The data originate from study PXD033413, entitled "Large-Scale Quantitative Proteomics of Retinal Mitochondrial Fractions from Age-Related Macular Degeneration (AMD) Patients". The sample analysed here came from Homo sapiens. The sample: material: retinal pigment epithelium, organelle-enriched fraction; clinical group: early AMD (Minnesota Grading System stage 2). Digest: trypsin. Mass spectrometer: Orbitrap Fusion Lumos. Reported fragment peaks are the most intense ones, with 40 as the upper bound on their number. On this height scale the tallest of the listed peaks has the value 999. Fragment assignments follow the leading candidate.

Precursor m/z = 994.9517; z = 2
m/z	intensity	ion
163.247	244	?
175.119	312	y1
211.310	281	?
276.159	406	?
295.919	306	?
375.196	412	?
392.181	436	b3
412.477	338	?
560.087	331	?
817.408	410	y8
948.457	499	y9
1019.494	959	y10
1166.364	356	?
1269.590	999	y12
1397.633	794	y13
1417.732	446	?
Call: YLDAEQSYAMAVEAGQSR (prob. 90%)
Chemical formula: C84H129N23O31S
Theoretical neutral mass: 1987.8946 Da
Precursor mass error: -2.9 ppm
Explained intensity: 59%
Bond coverage: 7 of 17
Protein: Regulator of MON1-CCZ1 complex (RMC1, Q96DM3)
Species: Homo sapiens
Precursor neutral mass: 1987.889 Da
Residues the ladder does not order: Y1-D3, A4-E5, S7-Y8, A11-S17